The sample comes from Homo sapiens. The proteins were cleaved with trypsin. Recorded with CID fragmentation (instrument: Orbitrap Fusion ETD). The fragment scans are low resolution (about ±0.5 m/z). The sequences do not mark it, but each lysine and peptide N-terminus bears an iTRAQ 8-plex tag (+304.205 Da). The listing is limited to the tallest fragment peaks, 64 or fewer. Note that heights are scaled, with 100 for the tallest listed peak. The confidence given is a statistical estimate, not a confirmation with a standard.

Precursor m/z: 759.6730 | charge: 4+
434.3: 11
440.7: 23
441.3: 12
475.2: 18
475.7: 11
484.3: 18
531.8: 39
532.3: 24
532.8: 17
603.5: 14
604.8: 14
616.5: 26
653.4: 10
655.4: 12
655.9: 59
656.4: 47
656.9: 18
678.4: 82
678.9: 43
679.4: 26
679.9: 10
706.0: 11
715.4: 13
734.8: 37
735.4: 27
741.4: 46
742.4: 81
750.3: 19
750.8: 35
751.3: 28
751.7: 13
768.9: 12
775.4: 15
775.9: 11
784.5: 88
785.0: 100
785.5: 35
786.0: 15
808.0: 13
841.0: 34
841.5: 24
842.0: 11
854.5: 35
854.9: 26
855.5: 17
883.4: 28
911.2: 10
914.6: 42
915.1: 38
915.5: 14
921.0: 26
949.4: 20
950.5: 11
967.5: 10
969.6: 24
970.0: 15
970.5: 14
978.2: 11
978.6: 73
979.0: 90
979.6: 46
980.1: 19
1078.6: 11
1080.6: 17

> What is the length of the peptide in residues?
A total of 22 residues.

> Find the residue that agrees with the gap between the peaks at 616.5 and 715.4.
Gap 98.9: valine (V), residue mass 99.1.

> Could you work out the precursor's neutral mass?
Computed: 3034.663 Da. Method: (m/z − 1.00728) × 4.

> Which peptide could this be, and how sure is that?
EAGGNM[+15.9949]SIQFLGTVYKVNILTR (confidence 0.99)

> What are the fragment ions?
- b1, 434.3
- y5, 616.5
- y8++, 655.9
- y6, 715.4
- b11++, 734.8
- y11++, 785.0
- y12++, 841.0
- b14-H2O++, 854.5
- y13++, 914.6
- b7-H2O, 949.4
- b7-H2O iso1, 950.5
- b7, 967.5
- y14++, 979.0
- y16++, 1078.6
- b8, 1080.6